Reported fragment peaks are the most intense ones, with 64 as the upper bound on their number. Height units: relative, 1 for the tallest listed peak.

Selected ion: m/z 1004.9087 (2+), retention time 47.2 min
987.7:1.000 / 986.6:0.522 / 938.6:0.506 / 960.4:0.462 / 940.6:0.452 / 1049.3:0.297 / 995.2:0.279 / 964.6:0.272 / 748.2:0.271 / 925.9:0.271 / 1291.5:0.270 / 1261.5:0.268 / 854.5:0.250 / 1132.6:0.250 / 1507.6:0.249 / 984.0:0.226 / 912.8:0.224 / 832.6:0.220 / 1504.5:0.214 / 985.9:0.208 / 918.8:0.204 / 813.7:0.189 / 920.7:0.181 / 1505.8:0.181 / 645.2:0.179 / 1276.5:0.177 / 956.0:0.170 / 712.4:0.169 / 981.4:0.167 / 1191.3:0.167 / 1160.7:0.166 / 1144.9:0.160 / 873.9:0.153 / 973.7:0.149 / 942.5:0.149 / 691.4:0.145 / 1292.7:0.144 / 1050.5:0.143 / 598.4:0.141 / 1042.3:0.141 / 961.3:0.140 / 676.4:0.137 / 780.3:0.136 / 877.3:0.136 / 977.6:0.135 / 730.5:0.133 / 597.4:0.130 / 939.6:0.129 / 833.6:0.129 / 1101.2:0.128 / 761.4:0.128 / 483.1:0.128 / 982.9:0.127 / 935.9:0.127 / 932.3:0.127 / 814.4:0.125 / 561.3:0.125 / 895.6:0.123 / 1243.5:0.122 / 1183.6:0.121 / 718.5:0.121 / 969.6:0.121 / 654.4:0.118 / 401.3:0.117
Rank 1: TLWTSENQGDEGDAGEGEN, 99%
PTMs: none
Elemental formula: C80H117N23O38
Theoretical neutral mass: 2007.7930 Da
Matched intensity: 31%
Cleavages seen: 9 of 18
Measured neutral mass: 2007.803 Da
Termini: one end was not made by the enzyme
Stretches of unproven order: T1-W3, S5-E6, G9-D10, D13-A14, G15-N19
Peak identities:
m/z 401.3: b3
m/z 561.3: a5
m/z 691.4: y7
m/z 718.5: b6
m/z 748.2: y8
m/z 832.6: b7
m/z 833.6: b7 13C
m/z 877.3: y9
m/z 932.3: a8
m/z 942.5: b8-H2O
m/z 960.4: b8
m/z 961.3: b8 13C
m/z 1049.3: y11
m/z 1050.5: y11 13C
m/z 1132.6: b10
m/z 1243.5: b11-H2O
m/z 1261.5: b11
m/z 1291.5: y13
m/z 1292.7: y13 13C
m/z 1504.5: b14
m/z 1507.6: y15

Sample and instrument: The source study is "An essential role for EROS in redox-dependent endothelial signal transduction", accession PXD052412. The sample material stems from Homo sapiens. Sample details: strain: HUVEC; material: cells. Enzyme used for proteolysis: trypsin. Fragmentation was carried out by CID, with LTQ Orbitrap Elite as the instrument. MS2 resolution: low (0.5 m/z tolerance).